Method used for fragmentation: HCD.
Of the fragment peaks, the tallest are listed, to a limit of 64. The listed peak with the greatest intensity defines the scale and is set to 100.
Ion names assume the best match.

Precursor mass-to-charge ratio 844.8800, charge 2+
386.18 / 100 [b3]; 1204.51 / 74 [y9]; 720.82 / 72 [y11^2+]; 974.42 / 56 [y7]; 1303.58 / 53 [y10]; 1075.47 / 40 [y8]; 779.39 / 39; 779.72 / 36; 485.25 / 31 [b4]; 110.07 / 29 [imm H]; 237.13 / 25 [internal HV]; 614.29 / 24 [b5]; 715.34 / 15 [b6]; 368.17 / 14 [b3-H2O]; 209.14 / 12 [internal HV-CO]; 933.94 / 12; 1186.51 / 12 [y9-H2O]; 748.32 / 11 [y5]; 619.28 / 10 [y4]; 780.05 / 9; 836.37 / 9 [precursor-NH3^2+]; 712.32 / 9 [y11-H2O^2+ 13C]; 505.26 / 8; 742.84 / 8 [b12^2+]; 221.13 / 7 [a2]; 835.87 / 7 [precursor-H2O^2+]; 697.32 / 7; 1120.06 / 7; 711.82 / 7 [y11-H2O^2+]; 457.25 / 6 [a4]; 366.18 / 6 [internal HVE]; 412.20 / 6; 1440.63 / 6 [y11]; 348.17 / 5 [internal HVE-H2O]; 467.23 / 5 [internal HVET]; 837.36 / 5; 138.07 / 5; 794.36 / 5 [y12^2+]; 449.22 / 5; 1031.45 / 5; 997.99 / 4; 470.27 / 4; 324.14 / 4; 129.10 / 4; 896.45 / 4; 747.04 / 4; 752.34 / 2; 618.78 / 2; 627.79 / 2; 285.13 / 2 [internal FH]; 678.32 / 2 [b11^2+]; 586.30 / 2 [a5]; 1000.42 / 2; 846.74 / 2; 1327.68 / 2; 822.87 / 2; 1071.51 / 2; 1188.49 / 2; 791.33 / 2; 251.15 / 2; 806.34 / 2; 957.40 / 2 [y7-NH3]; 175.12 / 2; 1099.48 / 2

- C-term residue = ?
  That is tryptophan (W).

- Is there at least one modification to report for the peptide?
  Nope.

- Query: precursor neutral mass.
  First m/z − 1.00728, then × 2: 1687.745 Da.

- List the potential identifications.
  * TFHVETPEEREEW - confident, 99%